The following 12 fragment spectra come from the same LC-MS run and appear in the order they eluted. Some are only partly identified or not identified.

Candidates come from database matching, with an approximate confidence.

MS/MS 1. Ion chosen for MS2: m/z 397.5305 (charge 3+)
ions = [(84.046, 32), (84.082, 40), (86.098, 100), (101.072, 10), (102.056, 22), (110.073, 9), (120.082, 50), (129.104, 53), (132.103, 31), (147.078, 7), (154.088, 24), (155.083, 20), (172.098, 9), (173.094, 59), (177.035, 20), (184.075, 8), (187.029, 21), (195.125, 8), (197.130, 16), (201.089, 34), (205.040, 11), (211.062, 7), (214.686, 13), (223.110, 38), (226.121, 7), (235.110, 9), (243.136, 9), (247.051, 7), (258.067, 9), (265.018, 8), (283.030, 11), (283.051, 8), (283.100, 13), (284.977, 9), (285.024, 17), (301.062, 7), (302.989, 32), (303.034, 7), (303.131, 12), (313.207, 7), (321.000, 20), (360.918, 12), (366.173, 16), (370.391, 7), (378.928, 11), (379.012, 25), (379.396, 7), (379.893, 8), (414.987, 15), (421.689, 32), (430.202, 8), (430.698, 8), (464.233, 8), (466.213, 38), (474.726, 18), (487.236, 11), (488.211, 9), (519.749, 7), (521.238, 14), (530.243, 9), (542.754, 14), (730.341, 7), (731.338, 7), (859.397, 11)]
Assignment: unassigned

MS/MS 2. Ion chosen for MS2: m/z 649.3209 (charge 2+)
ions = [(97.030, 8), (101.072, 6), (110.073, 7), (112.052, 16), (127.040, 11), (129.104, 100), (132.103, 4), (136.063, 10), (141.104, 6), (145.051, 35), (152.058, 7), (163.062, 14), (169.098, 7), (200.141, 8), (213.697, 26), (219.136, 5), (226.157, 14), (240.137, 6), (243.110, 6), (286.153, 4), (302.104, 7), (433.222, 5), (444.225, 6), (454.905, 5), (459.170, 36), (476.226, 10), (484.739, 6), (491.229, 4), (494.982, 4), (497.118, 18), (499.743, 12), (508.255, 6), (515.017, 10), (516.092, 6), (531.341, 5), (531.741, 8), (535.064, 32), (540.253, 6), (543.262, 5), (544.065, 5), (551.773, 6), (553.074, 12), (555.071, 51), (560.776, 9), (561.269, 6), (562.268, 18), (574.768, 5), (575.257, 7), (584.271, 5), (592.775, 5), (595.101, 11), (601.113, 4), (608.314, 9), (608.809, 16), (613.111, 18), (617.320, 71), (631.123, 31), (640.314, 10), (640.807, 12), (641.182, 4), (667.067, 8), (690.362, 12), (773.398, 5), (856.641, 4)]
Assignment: no peptide assigned

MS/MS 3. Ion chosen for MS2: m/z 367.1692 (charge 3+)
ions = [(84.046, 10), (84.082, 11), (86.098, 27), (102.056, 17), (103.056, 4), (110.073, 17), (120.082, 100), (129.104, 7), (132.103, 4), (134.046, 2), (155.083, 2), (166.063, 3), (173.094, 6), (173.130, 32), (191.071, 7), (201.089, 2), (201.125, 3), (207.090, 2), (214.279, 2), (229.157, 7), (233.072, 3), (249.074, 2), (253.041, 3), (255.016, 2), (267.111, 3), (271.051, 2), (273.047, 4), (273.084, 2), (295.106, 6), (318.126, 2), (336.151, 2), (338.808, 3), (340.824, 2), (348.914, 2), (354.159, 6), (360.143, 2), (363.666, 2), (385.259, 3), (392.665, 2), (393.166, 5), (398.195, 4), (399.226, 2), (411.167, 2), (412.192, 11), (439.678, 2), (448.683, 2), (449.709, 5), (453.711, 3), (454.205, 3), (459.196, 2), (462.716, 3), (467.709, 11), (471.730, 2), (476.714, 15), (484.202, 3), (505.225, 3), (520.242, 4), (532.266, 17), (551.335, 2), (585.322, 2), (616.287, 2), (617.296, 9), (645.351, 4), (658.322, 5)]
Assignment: not identified

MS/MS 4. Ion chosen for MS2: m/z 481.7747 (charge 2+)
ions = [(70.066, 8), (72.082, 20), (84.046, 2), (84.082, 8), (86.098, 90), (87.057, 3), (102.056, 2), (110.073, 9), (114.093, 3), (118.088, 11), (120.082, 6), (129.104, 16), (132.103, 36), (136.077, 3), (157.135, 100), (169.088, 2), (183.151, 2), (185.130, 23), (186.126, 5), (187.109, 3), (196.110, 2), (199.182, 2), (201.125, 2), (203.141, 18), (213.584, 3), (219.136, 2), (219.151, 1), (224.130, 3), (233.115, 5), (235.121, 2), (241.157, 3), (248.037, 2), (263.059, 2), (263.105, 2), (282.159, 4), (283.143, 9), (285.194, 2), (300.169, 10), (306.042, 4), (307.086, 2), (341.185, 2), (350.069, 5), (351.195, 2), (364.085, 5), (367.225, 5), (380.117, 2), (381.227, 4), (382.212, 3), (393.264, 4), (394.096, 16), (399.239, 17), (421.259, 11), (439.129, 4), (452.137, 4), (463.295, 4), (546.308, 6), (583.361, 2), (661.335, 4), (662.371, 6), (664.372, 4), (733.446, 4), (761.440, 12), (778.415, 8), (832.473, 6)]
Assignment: AINGKVFDV (80%); else LAVHPPESL (5%); else none of these (15%)
The evidence is split between these peptides.
Ion assignments for the leading candidate: 72.082 immonium V, 84.082 immonium K-NH3, 86.098 immonium L/I, 87.057 immonium N, 118.088 y1+, 120.082 immonium F, 157.135 a2+, 185.130 b2+, 186.126 int(GK), 233.115 y2+, 263.105 int(FD), 285.194 int(GKV), 300.169 int(NGK), 399.239 int(NGKV), 583.361 b6+, 664.372 y6+, 778.415 y7+

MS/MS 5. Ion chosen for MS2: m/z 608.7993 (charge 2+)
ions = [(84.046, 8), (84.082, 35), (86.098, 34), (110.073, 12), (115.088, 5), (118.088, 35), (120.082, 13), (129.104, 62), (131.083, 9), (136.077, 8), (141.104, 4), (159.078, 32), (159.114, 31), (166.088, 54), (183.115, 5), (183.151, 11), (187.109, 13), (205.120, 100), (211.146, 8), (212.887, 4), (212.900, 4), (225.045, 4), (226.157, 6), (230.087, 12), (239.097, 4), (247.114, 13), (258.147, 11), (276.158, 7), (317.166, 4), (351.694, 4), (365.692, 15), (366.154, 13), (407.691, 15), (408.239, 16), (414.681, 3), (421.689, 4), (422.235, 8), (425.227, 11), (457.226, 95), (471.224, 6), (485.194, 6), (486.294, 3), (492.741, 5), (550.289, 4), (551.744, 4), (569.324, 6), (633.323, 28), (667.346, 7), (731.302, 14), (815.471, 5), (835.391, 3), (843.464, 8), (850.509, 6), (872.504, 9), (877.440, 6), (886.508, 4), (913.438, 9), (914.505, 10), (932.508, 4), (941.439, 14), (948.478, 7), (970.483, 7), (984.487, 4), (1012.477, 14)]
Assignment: not identified

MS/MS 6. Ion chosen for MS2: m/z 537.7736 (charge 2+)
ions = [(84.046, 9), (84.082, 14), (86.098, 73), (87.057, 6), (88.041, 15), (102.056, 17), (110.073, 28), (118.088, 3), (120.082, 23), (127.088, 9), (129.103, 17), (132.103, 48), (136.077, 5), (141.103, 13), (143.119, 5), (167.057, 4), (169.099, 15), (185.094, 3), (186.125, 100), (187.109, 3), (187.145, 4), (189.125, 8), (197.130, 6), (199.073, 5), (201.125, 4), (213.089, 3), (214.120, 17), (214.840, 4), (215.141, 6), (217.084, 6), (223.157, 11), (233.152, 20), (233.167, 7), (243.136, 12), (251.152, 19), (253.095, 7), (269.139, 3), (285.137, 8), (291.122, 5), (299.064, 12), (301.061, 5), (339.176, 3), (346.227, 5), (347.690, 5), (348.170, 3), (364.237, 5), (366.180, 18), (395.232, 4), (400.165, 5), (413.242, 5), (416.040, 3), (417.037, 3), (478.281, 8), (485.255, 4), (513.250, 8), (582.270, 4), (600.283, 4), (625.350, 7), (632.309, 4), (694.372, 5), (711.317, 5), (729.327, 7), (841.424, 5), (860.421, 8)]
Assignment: unassigned

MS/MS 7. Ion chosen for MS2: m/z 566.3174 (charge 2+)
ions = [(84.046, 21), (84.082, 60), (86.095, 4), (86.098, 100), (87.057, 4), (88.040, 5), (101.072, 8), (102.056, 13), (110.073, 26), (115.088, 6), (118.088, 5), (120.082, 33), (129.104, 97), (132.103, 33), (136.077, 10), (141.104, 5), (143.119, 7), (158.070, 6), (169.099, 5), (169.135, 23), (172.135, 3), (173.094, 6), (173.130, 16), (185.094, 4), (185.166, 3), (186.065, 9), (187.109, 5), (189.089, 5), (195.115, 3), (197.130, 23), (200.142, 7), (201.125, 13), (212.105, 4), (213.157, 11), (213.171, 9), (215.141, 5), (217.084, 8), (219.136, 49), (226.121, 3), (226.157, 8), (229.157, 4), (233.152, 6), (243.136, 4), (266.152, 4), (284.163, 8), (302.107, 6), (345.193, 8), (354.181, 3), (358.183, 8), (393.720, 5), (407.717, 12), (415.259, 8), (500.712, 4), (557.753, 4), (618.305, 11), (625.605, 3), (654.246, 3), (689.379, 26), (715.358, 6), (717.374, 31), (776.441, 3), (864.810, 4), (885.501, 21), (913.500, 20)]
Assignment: AERFNVPVSL (90%)
Chemical formula: C51H82N14O15; Order taken from the database: A1-N5
Ion assignments: 84.046 immonium E-H2O, 86.098 immonium L/I, 87.057 immonium N, 102.056 immonium E, 120.082 immonium F, 132.103 y1+, 173.094 a2+, 201.125 y2-H2O+, 219.136 y2+, 266.152 int(PVS-H2O), 284.163 int(PVS), 407.717 b7++, 415.259 y4+, 618.305 b5+, 689.379 a6+, 717.374 b6+, 885.501 a8+, 913.500 b8+

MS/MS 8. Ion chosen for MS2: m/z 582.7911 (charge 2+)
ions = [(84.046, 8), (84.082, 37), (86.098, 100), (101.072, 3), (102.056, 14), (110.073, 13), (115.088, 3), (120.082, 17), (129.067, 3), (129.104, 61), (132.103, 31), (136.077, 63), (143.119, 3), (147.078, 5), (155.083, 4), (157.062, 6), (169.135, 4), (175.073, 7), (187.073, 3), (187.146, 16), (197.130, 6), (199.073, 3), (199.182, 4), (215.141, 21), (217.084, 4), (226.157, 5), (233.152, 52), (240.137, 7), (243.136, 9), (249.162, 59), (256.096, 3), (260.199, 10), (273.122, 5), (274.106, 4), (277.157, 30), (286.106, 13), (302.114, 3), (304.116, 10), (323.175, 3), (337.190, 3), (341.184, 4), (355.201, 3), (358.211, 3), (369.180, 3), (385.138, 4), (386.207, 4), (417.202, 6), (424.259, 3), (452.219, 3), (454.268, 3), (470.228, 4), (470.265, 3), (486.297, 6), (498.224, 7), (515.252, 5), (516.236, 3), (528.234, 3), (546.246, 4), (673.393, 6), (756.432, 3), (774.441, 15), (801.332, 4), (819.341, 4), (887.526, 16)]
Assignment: SSELEGDTITL (98%)
Chemical formula: C48H81N11O22; Order taken from the database: G6-T8
Ion assignments: 84.046 immonium E-H2O, 86.098 immonium L/I, 102.056 immonium E, 132.103 y1+, 147.078 a2+, 157.062 b2-H2O+, 175.073 b2+, 215.141 y2-H2O+, 233.152 y2+, 256.096 int(GDT-H2O), 274.106 int(GDT), 286.106 b3-H2O+, 304.116 b3+, 417.202 b4+, 528.234 b5-H2O+, 546.246 b5+, 801.332 b8-H2O+, 819.341 b8+

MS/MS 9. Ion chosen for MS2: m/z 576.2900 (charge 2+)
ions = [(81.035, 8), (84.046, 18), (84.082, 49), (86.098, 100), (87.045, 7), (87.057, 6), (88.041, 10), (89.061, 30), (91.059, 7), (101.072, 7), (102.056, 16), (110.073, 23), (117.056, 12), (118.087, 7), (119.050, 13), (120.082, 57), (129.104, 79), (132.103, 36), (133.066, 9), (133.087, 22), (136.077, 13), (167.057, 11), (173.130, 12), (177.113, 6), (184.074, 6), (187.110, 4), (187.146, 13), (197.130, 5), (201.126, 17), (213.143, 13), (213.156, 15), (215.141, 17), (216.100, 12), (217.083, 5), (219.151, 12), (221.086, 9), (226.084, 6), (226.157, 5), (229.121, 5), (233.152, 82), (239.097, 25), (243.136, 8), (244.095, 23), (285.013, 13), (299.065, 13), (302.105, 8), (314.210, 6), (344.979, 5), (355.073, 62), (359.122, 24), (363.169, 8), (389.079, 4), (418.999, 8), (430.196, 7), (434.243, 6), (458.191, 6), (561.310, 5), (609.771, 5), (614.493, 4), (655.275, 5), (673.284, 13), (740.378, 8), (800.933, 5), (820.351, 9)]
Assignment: NEDVSGAFVTL (98%)
Chemical formula: C50H78N12O19; Order taken from the database: N1-E2, S5-A7
Ion assignments: 84.046 immonium E-H2O, 86.098 immonium L/I, 87.057 a1+, 88.041 immonium D, 102.056 immonium E, 120.082 immonium F, 132.103 y1+, 215.141 y2-H2O+, 216.100 a2+, 226.084 b2-H2O+, 233.152 y2+, 244.095 b2+, 314.210 y3-H2O+, 359.122 b3+, 363.169 int(SGAF), 430.196 a4+, 458.191 b4+, 655.275 b7-H2O+, 673.284 b7+, 820.351 b8+

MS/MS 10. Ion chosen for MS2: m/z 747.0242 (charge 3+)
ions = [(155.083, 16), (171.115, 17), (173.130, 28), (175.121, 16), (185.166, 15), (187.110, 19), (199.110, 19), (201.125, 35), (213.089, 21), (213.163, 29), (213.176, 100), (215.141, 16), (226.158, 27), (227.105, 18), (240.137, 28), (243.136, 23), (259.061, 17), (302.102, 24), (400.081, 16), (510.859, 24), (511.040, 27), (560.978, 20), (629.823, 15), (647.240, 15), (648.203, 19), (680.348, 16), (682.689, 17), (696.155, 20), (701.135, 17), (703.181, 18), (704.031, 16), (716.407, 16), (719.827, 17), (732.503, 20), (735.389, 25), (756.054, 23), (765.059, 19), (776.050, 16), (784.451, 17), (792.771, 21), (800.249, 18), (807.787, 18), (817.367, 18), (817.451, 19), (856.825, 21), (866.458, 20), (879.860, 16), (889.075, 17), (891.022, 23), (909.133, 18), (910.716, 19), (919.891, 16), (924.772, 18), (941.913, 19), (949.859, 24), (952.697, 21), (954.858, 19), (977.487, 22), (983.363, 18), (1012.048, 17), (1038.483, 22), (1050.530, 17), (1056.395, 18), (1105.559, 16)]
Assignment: none found

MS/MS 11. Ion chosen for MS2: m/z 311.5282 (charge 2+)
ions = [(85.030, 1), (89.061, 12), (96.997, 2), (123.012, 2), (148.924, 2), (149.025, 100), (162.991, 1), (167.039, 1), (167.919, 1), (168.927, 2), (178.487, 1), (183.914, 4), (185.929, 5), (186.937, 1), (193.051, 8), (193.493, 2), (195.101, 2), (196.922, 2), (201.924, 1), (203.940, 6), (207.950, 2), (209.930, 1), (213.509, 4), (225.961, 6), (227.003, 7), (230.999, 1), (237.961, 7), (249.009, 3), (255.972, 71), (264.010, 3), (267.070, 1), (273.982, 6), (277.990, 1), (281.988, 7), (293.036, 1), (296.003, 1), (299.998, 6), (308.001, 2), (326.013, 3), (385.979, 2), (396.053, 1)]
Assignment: unassigned

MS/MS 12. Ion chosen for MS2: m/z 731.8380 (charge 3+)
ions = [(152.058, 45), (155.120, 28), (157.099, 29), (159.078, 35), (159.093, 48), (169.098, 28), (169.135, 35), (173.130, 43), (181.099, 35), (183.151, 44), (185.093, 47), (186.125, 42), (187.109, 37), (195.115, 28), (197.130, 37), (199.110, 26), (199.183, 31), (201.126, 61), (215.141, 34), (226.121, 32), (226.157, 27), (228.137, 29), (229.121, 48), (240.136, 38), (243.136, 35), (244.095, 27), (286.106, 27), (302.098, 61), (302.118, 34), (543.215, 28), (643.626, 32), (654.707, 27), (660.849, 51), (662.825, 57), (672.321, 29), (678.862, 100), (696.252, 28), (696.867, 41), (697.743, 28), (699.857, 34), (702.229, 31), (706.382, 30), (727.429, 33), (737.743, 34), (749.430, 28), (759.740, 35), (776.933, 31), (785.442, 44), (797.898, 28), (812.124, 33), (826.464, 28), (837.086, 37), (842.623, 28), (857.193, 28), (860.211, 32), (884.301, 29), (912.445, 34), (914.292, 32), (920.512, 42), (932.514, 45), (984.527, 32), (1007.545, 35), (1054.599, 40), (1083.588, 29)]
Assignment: no peptide assigned

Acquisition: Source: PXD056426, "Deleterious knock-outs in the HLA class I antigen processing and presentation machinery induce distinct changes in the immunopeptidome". The sample analysed here came from Homo sapiens. Conditions of this sample: strain: HAP1; material: cultured cells; extract: HLA class I immunopeptides (W6/32 immunoprecipitation). Take into account that no protease digestion was applied to these peptides. Spectra were recorded on Q Exactive HF using HCD fragmentation.